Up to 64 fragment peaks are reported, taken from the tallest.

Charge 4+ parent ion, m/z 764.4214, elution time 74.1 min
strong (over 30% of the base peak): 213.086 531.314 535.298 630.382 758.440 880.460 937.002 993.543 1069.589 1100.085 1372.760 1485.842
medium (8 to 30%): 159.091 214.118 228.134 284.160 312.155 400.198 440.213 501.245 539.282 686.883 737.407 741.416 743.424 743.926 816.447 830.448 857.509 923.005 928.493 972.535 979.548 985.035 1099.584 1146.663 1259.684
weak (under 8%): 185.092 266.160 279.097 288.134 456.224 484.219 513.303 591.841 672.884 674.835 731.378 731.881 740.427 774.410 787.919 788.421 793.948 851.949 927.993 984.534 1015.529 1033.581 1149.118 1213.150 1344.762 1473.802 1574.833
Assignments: 531.314 y5, 266.160 y5^2+, 630.382 y6 +V, 758.440 y7 +Q, 857.509 y8 +V, 972.535 y9 +D, 1069.589 y10 +P, 535.298 y10^2+, 591.841 y11^2+ +L, 214.118 b2 +VN, 400.198 b3 +W, 501.245 b4 +T, 674.835 b11^2+, 731.378 b12^2+ +L, 1574.833 b13 +L, 787.919 b13^2+, 851.949 b14^2+ +Q, 880.460 b15^2+ +G, 937.002 b16^2+ +L, 993.543 b17^2+ +L, 1099.584 b19^2+ +PD, 1149.118 b20^2+ +V, 1213.150 b21^2+ +Q, 513.303 y5-H2O, 740.427 y7-H2O, 741.416 y7-NH3, 484.219 b4-NH3, 927.993 b16-H2O^2+, 928.493 b16-NH3^2+, 984.534 b17-H2O^2+, 985.035 b17-NH3^2+, 185.092 PD-CO internal, 213.086 PD internal, 228.134 IN internal, 288.134 WT internal, 312.155 PDV internal, 440.213 PDVQ internal, 539.282 PDVQV internal, 159.091 imm. W, 731.881 b12^2+ M+1, 788.421 b13^2+ M+1, 1100.085 b19^2+ M+1
Peptide call: VNWTPEINKEHLLQGLLPDVQVPTSVK [near certain]
Modified residues: none; Calculated monoisotopic mass: 3053.6550 Da; Matched intensity: 78%; Protein's organism: Homo sapiens; Order taken from the database: V1-N2, P5-H11, P23-K27

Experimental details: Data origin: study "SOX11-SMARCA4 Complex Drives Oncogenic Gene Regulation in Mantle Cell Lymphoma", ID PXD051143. Organism: Homo sapiens. The sample: strain: JVM2; material: nuclear protein extract; genotype: BioID2-SOX11 fusion; treatment: doxycycline 0.1 ug/mL and biotin 50 uM; time: 24 h; extract: streptavidin pull-down of biotinylated proteins. The protein sample was treated with trypsin for digestion. These are HCD spectra acquired on Orbitrap Fusion Lumos.